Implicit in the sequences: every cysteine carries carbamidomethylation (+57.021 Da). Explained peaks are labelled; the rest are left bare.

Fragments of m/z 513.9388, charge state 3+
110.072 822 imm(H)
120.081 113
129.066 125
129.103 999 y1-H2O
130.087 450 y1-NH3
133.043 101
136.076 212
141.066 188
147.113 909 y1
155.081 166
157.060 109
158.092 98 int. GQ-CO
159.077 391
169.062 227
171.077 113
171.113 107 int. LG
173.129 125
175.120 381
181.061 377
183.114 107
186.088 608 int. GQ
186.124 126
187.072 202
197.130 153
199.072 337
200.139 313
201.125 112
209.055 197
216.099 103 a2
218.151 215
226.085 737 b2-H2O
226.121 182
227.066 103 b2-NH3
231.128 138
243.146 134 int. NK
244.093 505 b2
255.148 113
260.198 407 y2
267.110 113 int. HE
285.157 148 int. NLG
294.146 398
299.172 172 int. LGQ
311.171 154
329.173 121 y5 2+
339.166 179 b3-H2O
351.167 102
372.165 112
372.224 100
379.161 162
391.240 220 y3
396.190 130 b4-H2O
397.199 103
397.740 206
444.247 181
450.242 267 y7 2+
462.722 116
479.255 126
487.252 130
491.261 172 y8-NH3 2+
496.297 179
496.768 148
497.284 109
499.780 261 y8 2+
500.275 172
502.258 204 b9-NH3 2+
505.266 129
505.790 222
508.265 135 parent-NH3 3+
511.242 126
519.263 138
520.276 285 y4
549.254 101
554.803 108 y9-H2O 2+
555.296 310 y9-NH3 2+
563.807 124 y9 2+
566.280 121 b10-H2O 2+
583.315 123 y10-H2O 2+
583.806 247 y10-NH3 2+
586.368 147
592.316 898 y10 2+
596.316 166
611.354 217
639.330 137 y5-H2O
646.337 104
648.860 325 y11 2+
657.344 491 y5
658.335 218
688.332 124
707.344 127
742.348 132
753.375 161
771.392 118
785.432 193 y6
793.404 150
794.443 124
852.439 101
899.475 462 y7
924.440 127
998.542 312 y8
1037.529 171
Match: ENLGQVNKHEMLK
Conf.: firm
Theoretical neutral mass: 1538.7875 Da; Precursor error: +4.6 ppm; Bonds covered: 11 of 12; Protein match: Epoxide hydrolase 1 (EPHX1, A0A3Q1M9R4); Taxon: Bos taurus; Neutral mass: 1538.795 Da

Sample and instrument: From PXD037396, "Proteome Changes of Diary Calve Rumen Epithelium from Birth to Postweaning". The sample derives from Bos taurus. Conditions of this sample: strain: Holstein; material: rumen epithelium. enzyme=trypsin. Mass spectrometer: Q Exactive HF. Fragmentation method: HCD.